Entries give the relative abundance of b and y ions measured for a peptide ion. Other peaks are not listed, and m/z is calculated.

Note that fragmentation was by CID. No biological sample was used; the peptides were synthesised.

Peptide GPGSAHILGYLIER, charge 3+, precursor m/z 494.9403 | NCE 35
155.08 | 0.030 "b2"
175.12 | 0.020 "y1"
209.13 | 0.020 "y3²⁺"
212.10 | 0.010 "b3"
265.67 | 0.070 "y4²⁺"
299.14 | 0.010 "b4"
304.16 | 0.130 "y2"
310.66 | 0.020 "b7²⁺"
347.20 | 0.060 "y5²⁺"
367.20 | 0.170 "b8²⁺"
370.17 | 0.010 "b5"
375.71 | 0.020 "y6²⁺"
395.71 | 0.040 "b9²⁺"
417.25 | 0.430 "y3"
432.25 | 0.060 "y7²⁺"
477.25 | 0.240 "b10²⁺"
488.79 | 0.240 "y8²⁺"
507.23 | 0.040 "b6"
530.33 | 0.240 "y4"
533.79 | 0.380 "b11²⁺"
557.32 | 0.030 "y9²⁺"
590.33 | 0.070 "b12²⁺"
592.84 | 0.110 "y10²⁺"
620.32 | 0.090 "b7"
636.36 | 0.070 "y11²⁺"
654.85 | 0.030 "b13²⁺"
664.87 | 1.000 "y12²⁺"
693.39 | 0.080 "y5"
713.40 | 0.090 "y13²⁺"
733.40 | 0.030 "b8"
750.41 | 0.360 "y6"
790.42 | 0.050 "b9"
863.50 | 0.060 "y7"
953.48 | 0.080 "b10"
1066.57 | 0.020 "b11"

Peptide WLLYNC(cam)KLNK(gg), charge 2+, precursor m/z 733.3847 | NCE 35
261.16 | 0.240 "y1"
300.17 | 0.540 "b2"
375.20 | 0.220 "y2"
388.71 | 0.020 "y5²⁺"
413.25 | 0.330 "b3"
445.73 | 0.040 "y6²⁺"
488.28 | 0.090 "y3"
527.26 | 0.100 "y7²⁺"
546.29 | 0.010 "b8²⁺"
576.32 | 0.130 "b4"
583.80 | 0.760 "y8²⁺"
603.31 | 0.030 "b9²⁺"
616.38 | 0.150 "y4"
640.34 | 0.140 "y9²⁺"
690.36 | 0.090 "b5"
776.41 | 0.330 "y5"
850.39 | 0.030 "b6"
890.45 | 0.830 "y6"
978.49 | 0.080 "b7"
1053.51 | 1.000 "y7"
1091.57 | 0.250 "b8"
1166.60 | 0.750 "y8"
1205.61 | 0.370 "b9"
1279.68 | 0.020 "y9"

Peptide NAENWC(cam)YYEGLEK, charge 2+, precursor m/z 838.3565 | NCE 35
276.16 | 0.050 "y2"
315.13 | 0.090 "b3"
389.24 | 0.020 "y3"
429.17 | 0.130 "b4"
446.26 | 0.300 "y4"
575.30 | 0.240 "y5"
615.25 | 0.350 "b5"
624.27 | 0.020 "y9²⁺"
681.30 | 0.030 "y10²⁺"
738.37 | 0.510 "y6"
745.82 | 0.260 "y11²⁺"
775.28 | 0.080 "b6"
781.34 | 0.140 "y12²⁺"
901.43 | 0.430 "y7"
938.35 | 0.110 "b7"
1061.46 | 1.000 "y8"
1101.41 | 0.050 "b8"
1230.45 | 0.130 "b9"
1247.54 | 0.560 "y9"
1287.47 | 0.010 "b10"
1361.58 | 0.540 "y10"
1400.56 | 0.090 "b11"
1490.63 | 0.160 "y11"
1529.60 | 0.090 "b12"

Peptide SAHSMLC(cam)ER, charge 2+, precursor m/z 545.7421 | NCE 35
175.12 | 0.020 "y1"
296.14 | 0.080 "b3"
383.17 | 0.050 "b4"
464.19 | 0.070 "y3"
466.71 | 1.000 "y7²⁺"
502.23 | 0.030 "y8²⁺"
514.21 | 0.080 "b5"
577.28 | 0.120 "y4"
627.29 | 0.040 "b6"
708.32 | 0.150 "y5"
787.32 | 0.010 "b7"
795.35 | 0.410 "y6"
916.37 | 0.020 "b8"
932.41 | 0.020 "y7"

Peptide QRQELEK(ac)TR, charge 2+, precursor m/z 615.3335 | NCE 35
175.12 | 0.050 "y1"
271.64 | 0.030 "b4²⁺"
276.17 | 0.100 "y2"
285.17 | 0.230 "b2"
392.70 | 0.020 "b6²⁺"
413.23 | 0.090 "b3"
446.27 | 0.960 "y3"
473.25 | 0.070 "y7²⁺"
477.75 | 0.050 "b7²⁺"
528.28 | 0.100 "b8²⁺"
542.27 | 0.560 "b4"
551.30 | 0.680 "y8²⁺"
575.31 | 0.500 "y4"
655.35 | 0.170 "b5"
688.40 | 1.000 "y5"
784.39 | 0.700 "b6"
817.44 | 0.340 "y6"
945.50 | 0.840 "y7"
954.50 | 0.230 "b7"
1055.55 | 0.240 "b8"
1101.60 | 0.020 "y8"

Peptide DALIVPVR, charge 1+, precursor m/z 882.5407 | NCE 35
300.16 | 0.070 "b3"
371.24 | 0.060 "y3"
413.24 | 0.060 "b4"
470.31 | 0.030 "y4"
512.31 | 0.020 "b5"
583.39 | 0.020 "y5"
696.48 | 0.020 "y6"
767.51 | 1.000 "y7"

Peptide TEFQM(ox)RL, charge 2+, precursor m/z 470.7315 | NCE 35
231.10 | 0.470 "b2"
288.20 | 0.050 "y2"
355.69 | 0.310 "y5²⁺"
378.17 | 0.100 "b3"
405.18 | 0.170 "b6²⁺"
420.21 | 0.030 "y6²⁺"
435.24 | 0.160 "y3"
506.22 | 0.030 "b4"
563.30 | 0.220 "y4"
653.26 | 0.020 "b5"
710.37 | 1.000 "y5"

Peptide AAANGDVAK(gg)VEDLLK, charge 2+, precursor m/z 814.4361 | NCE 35
260.20 | 0.030 "y2"
328.16 | 0.020 "b4"
373.28 | 0.060 "y3"
385.18 | 0.160 "b5"
456.73 | 0.040 "b9²⁺"
488.31 | 0.100 "y4"
500.21 | 0.040 "b6"
515.30 | 0.020 "y8²⁺"
564.83 | 0.030 "y9²⁺"
599.28 | 0.070 "b7"
617.35 | 0.180 "y5"
622.35 | 0.030 "y10²⁺"
628.30 | 0.020 "b12²⁺"
650.86 | 0.050 "y11²⁺"
670.32 | 0.060 "b8"
684.84 | 0.050 "b13²⁺"
707.88 | 1.000 "y12²⁺"
716.42 | 0.270 "y6"
741.38 | 0.100 "b14²⁺"
743.40 | 0.230 "y13²⁺"
778.92 | 0.100 "y14²⁺"
912.45 | 0.110 "b9"
958.56 | 0.170 "y7"
1011.52 | 0.080 "b10"
1029.59 | 0.320 "y8"
1128.66 | 0.120 "y9"
1140.56 | 0.050 "b11"
1243.69 | 0.050 "y10"
1255.59 | 0.040 "b12"
1300.71 | 0.070 "y11"
1368.68 | 0.050 "b13"
1414.75 | 0.020 "y12"
1481.76 | 0.040 "b14"